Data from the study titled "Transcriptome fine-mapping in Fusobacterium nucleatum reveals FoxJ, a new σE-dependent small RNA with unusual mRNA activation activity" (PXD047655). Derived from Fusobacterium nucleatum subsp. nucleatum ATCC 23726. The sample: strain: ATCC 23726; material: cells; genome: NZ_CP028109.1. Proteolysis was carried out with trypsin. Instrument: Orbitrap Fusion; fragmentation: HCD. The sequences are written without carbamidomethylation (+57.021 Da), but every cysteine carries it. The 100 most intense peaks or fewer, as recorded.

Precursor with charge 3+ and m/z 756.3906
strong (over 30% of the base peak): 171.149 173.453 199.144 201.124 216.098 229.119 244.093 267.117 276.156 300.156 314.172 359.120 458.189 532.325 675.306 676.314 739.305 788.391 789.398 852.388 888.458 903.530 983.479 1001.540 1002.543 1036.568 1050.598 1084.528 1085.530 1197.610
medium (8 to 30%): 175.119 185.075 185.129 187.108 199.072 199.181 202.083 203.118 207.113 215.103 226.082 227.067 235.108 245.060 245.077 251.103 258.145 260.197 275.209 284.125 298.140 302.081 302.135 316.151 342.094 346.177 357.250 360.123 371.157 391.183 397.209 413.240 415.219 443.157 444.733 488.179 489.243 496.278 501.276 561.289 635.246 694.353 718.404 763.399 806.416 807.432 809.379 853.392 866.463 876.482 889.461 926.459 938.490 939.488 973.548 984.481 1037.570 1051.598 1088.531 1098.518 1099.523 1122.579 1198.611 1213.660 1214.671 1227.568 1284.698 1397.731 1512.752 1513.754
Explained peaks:
276.156 → y(2) +EK
391.183 → y(3) +D
561.289 → y(5) +AV
926.459 → y(8) +HID
983.479 → y(9) +G
1084.528 → y(10) +T
1197.610 → y(11) +I
1397.731 → y(13) +SL
1512.752 → y(14) +D
806.416 → y(15)(2+) +V
244.093 → b(2) +NE
359.120 → b(3) +D
458.189 → b(4) +V
258.145 → y(2)-H2O
226.082 → b(2)-H2O
227.067 → b(2)-NH3
342.094 → b(3)-NH3
216.098 → a(2)
284.125 → internal VDS-H2O
298.140 → internal DSL-H2O
300.156 → internal IDA
302.135 → internal VDS
314.172 → internal DVV
316.151 → internal DSL
413.240 → internal DVVV
360.123 → b(3) iso1
984.481 → y(9) iso1
1085.530 → y(10) iso1
1198.611 → y(11) iso1
1513.754 → y(14) iso1
ID: NEDVVVVDSLITGHIDAVDEK
P(correct): 90%
Modified residues: none; Elemental formula: C97H159N25O37; Calculated mass: 2266.1329 Da; Mass error: +7.5 ppm; Bond coverage: 13 of 20; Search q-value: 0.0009
Likely interfering peptide: LATECGYWPIFR, charge 2, m/z 756.87; its peaks: y(1) 175.119, b(2) 185.129, b(4) 415.219, y(4) 532.325, y(5) 718.404, y(7) 938.490, y(8) 1098.518, y(9) 1227.568